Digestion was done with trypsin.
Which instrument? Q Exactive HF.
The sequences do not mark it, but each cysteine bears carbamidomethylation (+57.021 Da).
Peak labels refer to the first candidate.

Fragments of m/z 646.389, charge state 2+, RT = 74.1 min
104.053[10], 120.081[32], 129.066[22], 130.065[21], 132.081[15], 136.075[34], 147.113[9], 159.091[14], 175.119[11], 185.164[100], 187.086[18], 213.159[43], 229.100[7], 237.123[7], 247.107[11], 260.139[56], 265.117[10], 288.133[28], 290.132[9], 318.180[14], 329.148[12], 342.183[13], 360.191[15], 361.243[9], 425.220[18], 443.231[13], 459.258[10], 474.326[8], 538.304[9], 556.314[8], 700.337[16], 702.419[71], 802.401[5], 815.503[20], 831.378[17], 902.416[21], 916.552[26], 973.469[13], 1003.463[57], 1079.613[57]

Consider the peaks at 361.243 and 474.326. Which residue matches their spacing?
A residue mass of 113.084, that of leucine or isoleucine (L/I), matches the observed gap of 113.083.

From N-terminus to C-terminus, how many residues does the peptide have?
11 residues.

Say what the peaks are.
147.113	y1
361.243	y3
474.326	y4
702.419	y6
815.503	y7
916.552	y8
1079.613	y9
213.159	b2
459.258	b4-H2O
185.164	a2
229.100	internal PM
237.123	internal YT-CO
247.107	internal YT-H2O
265.117	internal YT
342.183	internal LPM
443.231	internal TLPM
556.314	internal PMLTI
104.053	immonium M
136.075	immonium Y

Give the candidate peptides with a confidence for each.
VIYTLPMLTIK
Estimated probability: 99%
Likely interfering peptide: TWTAMNTYFR/2 at m/z 645.80, with y1 175.119, b2 288.133, y5 700.337, y6 831.378, y7 902.416, y8 1003.463